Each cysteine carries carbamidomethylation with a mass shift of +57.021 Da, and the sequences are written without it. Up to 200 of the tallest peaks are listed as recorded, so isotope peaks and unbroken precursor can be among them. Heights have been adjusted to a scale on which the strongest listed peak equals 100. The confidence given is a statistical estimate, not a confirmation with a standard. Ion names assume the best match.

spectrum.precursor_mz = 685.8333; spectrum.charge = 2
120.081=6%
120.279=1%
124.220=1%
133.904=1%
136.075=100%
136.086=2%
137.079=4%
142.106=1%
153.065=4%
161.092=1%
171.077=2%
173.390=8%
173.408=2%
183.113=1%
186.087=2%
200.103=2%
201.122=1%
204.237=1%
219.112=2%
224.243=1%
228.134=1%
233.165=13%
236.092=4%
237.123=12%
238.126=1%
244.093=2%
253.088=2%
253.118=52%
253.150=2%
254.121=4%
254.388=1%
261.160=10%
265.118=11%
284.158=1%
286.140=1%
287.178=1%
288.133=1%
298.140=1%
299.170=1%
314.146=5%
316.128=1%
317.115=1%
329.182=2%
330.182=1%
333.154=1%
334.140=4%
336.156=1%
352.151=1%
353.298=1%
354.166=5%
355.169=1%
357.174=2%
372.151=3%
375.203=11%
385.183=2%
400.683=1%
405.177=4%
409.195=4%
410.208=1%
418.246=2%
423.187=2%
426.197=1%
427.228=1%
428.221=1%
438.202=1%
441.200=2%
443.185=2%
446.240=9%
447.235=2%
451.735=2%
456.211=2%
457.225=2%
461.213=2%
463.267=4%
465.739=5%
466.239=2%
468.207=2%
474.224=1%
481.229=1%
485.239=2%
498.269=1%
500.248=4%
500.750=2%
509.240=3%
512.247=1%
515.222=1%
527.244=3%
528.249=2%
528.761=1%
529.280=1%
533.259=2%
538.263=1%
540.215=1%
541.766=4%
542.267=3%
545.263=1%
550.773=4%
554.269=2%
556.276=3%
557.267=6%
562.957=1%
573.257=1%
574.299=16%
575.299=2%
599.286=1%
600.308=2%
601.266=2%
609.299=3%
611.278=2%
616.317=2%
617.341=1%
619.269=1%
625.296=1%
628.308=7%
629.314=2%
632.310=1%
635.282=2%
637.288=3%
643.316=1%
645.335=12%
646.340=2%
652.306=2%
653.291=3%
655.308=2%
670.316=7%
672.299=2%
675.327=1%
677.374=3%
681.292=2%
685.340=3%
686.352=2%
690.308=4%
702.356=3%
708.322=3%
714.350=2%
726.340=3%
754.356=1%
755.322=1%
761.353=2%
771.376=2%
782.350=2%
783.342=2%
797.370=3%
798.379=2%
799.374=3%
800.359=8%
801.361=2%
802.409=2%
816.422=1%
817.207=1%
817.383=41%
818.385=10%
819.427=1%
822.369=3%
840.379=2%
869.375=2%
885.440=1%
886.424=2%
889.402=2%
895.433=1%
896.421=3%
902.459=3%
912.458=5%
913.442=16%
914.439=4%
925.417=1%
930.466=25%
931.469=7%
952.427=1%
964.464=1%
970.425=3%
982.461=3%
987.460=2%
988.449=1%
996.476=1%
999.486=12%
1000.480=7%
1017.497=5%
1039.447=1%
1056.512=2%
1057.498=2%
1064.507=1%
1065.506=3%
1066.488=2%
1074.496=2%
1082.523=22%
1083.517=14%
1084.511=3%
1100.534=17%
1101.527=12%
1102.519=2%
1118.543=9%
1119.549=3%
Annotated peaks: 253.118 y2 | 354.166 y3 | 441.200 y4 | 797.370 y8 | 261.160 b2 | 375.203 b3 | 446.240 b4 | 574.299 b5 | 645.335 b6 | 702.356 b7 | 817.383 b8 | 930.466 b9 | 1017.497 b10 | 1118.543 b11 | 336.156 y3-H2O | 423.187 y4-H2O | 708.322 y7-H2O | 557.267 b5-NH3 | 628.308 b6-NH3 | 799.374 b8-H2O | 800.359 b8-NH3 | 912.458 b9-H2O | 913.442 b9-NH3 | 999.486 b10-H2O | 1100.534 b11-H2O | 233.165 a2 | 418.246 a4 | 617.341 a6 | 183.113 int(LS-H2O) | 186.087 int(NA) | 200.103 int(AQ) | 201.122 int(LS) | 228.134 int(LN) | 237.123 int(TY-CO) | 244.093 int(AGD) | 265.118 int(TY) | 286.140 int(GDL) | 299.170 int(LNA) | 314.146 int(NAQ) | 334.140 int(STY-H2O) | 352.151 int(STY) | 357.174 int(AGDL) | 372.151 int(QAGD) | 385.183 int(NAQA) | 427.228 int(LNAQ) | 120.081 F immonium | 136.075 Y immonium | 137.079 Y immonium 13C | 238.126 int(TY-CO) 13C | 254.121 y2 13C | 355.169 y3 13C | 575.299 b5 13C | 629.314 b6-NH3 13C | 646.340 b6 13C | 798.379 y8 13C | 801.361 b8-NH3 13C | 818.385 b8 13C | 914.439 b9-NH3 13C | 931.469 b9 13C | 1119.549 b11 13C
Proposed peptide: FLNAQAGDLSTYA - confident
Chemical formula: C61H91N15O21 | Precursor error: +0.5 ppm | Explained intensity: 62% | Organism: Ferrimicrobium acidiphilum | Cleavage: one end was not made by the enzyme | Residues whose order the peaks leave open: F1-L2, Y12-A13

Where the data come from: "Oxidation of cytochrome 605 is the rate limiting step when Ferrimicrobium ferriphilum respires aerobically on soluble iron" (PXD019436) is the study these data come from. The sample was sourced from Ferrimicrobium acidiphilum DSM 19497. Experimental condition: run type: fraction series; strain: DSM 19497; material: cells; fraction: basic reverse phase fraction 10. Digestion enzyme: trypsin. Spectra were acquired by HCD fragmentation; the instrument was Orbitrap Fusion.